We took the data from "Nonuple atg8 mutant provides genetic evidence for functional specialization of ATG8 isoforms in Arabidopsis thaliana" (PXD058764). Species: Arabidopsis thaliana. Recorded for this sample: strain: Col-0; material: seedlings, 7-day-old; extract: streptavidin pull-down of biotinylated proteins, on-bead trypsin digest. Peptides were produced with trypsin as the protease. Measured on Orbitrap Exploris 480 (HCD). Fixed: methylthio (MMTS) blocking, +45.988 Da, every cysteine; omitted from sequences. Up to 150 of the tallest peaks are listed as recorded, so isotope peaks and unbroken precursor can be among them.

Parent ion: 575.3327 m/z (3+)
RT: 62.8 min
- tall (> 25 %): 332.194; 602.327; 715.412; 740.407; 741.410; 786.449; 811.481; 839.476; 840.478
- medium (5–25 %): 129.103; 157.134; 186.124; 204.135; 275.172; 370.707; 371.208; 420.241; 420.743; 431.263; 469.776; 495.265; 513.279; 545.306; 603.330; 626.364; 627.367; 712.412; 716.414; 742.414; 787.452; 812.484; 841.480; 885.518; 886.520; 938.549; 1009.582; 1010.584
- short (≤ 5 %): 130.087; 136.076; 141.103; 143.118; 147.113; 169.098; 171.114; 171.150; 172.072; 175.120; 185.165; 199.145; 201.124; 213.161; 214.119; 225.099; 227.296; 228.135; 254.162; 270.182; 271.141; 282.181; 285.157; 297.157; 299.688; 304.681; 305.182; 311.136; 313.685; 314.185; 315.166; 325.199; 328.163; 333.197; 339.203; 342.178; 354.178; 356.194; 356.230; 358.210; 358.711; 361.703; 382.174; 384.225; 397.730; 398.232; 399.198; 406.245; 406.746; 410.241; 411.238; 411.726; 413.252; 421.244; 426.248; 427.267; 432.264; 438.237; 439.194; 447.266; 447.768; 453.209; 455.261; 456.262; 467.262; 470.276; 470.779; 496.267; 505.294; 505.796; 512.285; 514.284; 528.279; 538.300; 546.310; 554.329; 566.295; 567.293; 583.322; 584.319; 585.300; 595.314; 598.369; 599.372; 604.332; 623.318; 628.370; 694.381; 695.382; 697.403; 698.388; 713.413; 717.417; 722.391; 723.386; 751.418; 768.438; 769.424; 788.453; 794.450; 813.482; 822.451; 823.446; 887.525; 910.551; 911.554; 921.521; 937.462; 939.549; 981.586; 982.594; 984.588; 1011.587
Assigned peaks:
147.113	y1 +K
204.135	y2 +G
275.172	y3 +A
332.194	y4 +G
431.263	y5 +V
545.306	y6 +N
602.327	y7 +G
715.412	y8 +L
358.210	y8(2+)
786.449	y9 +A
885.518	y10 +V
984.588	y11 +V
254.162	b2 +RP
325.199	b3 +A
426.248	b4 +T
513.279	b5 +S
626.364	b6 +L
313.685	b6(2+)
740.407	b7 +N
370.707	b7(2+)
839.476	b8 +V
420.241	b8(2+)
938.549	b9 +V
469.776	b9(2+)
1009.582	b10 +A
505.294	b10(2+)
129.103	y1-H2O
130.087	y1-NH3
186.124	y2-H2O
314.185	y4-H2O
315.166	y4-NH3
528.279	y6-NH3
585.300	y7-NH3
698.388	y8-NH3
769.424	y9-NH3
495.265	b5-H2O
304.681	b6-H2O(2+)
722.391	b7-H2O
723.386	b7-NH3
361.703	b7-H2O(2+)
822.451	b8-NH3
411.238	b8-H2O(2+)
411.726	b8-NH3(2+)
921.521	b9-NH3
598.369	a6
712.412	a7
811.481	a8
910.551	a9
981.586	a10
141.103	int. PA-CO
143.118	int. VA-CO
169.098	int. PA
171.114	int. VA
171.150	int. VV-CO
172.072	int. GN
199.145	int. VV
201.124	int. SL
214.119	int. NV
228.135	int. LN
270.182	int. VVA
271.141	int. GNV
285.157	int. LGN
328.163	int. GNVG
342.178	int. NVGA
356.194	int. ALGN
384.225	int. NVVA
305.182	b6-H2O(2+) isotope
333.197	y4 isotope
358.711	y8(2+) isotope
371.208	b7(2+) isotope
420.743	b8(2+) isotope
421.244	b8(2+) 2nd isotope
432.264	y5 isotope
470.276	b9(2+) isotope
470.779	b9(2+) 2nd isotope
496.267	b5-H2O isotope
505.796	b10(2+) isotope
514.284	b5 isotope
546.310	y6 isotope
599.372	a6 isotope
603.330	y7 isotope
604.332	y7 2nd isotope
627.367	b6 isotope
628.370	b6 2nd isotope
713.413	a7 isotope
716.414	y8 isotope
717.417	y8 2nd isotope
741.410	b7 isotope
742.414	b7 2nd isotope
787.452	y9 isotope
788.453	y9 2nd isotope
812.484	a8 isotope
813.482	a8 2nd isotope
840.478	b8 isotope
841.480	b8 2nd isotope
886.520	y10 isotope
887.525	y10 2nd isotope
911.554	a9 isotope
939.549	b9 isotope
982.594	a10 isotope
1010.584	b10 isotope
1011.587	b10 2nd isotope
Top candidate: RPATSLNVVALGNVGAGK
Confidence: 0.99
Other possibilities: -
Modifications: none; Mass error: +1.3 ppm; Matched intensity: 91%; Bonds covered: 16 of 17; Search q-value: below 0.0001; Measured neutral mass: 1722.976 Da; Residues the ladder does not order: R1-P2